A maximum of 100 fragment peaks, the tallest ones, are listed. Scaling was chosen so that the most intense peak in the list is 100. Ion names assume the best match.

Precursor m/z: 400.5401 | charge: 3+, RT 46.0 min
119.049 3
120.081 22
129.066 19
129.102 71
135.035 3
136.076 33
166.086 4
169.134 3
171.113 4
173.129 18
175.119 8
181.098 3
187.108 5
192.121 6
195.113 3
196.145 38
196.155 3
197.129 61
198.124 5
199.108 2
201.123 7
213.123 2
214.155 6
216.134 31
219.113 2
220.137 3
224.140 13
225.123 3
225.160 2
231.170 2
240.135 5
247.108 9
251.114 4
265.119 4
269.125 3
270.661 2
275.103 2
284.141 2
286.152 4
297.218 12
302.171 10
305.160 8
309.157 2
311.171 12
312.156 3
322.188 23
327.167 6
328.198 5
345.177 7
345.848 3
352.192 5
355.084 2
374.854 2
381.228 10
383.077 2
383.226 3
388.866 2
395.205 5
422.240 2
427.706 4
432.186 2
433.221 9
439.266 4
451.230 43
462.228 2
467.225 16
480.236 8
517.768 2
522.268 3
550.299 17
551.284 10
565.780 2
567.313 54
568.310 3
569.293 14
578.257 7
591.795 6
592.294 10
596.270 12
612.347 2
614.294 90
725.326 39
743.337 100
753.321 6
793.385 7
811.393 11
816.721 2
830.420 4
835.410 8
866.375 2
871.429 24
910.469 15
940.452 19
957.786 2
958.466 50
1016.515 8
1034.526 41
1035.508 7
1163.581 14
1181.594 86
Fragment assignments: 120.081: imm F | 136.076: imm Y | 166.086: y1 | 173.129: int(IS-28) | 198.124: int(SK-18) | 201.123: int(IS) | 214.155: a2 | 216.134: int(SK) | 220.137: b4-18^2 | 224.140: b2-18 | 225.123: b2-17 | 286.152: int(ER) | 305.160: y2-17 | 311.171: b3-18 | 312.156: b3-17 | 322.188: y2 | 327.167: int(SKE-18) | 345.177: int(SKE) | 427.706: y6-17^2 | 433.221: y3-18 | 439.266: b4-18 | 451.230: y3 | 517.768: b8^2 | 568.310: b5-18 | 569.293: b5-17 | 578.257: int(EYER) | 614.294: y4 | 725.326: y5-18 | 743.337: y5 | 871.429: y6 | 940.452: y7-18 | 958.466: y7 | 1016.515: b8-18 | 1034.526: b8
Interpretation: QISKEYERF
ID confidence: confident, 99%
Calculated monoisotopic mass: 1198.5982 Da
Precursor error: +0.2 ppm
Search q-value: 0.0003
Stretches of unproven order: Q1-I2

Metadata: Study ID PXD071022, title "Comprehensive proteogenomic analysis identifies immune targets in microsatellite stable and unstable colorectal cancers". The origin of the sample is Homo sapiens. Sample details: material: primary tumor tissue (colon); clinical group: gastrointestinal stromal tumor; extract: HLA class I peptides (W6/32 immunoprecipitation). These are peptides measured without any protease digest. Instrument | Orbitrap Ascend.